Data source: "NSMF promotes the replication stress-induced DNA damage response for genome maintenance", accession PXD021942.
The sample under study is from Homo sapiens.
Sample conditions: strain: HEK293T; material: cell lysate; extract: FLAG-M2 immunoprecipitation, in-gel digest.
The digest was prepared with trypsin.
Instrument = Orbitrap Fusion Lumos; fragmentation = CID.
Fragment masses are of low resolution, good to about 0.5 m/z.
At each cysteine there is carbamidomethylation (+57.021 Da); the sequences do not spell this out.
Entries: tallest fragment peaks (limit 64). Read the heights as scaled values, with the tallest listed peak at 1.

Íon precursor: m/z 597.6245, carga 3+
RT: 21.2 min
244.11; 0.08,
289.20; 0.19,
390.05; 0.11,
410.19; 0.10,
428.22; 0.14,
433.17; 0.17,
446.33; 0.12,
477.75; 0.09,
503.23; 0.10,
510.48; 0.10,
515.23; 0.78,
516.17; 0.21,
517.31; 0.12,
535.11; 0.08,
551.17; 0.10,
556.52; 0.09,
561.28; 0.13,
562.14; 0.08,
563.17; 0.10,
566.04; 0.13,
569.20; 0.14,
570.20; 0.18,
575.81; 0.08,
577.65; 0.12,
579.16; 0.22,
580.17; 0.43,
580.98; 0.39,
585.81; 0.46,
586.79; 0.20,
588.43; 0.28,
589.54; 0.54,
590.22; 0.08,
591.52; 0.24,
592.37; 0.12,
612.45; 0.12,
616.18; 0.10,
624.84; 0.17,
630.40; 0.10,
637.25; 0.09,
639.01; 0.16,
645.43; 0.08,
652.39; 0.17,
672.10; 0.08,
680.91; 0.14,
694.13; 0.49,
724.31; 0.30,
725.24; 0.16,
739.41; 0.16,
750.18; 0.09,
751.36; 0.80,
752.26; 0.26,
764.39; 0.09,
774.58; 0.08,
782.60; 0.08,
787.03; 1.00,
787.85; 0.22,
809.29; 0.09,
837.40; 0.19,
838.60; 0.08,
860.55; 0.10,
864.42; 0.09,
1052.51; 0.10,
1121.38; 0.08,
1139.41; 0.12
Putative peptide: RAFGEYLSQSHPENR
Chance of being right: 0.99
Mods: none
Elemental formula: C77H115N25O25
Theoretical neutral mass: 1789.8496 Da
Error: +1.2 ppm
Share of listed intensity explained: 31%
Bonds covered: 8 of 14
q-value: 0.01
Source protein: NMDA receptor synaptonuclear signaling and neuronal migration factor (NSMF, Q6X4W1)
Protein positions: 27-41
Peak identities: 289.20: y2, 515.23: y4, 652.39: y5, 739.41: y6, 477.75: y8++, 782.60: y13++, 561.28: b5, 724.31: b6, 837.40: b7, 1052.51: b9, 570.20: b10++, 639.01: b11++, 751.36: b13++, 672.10: y11-NH3++, 516.17: y4 13C, 725.24: b6 13C, 838.60: b7 13C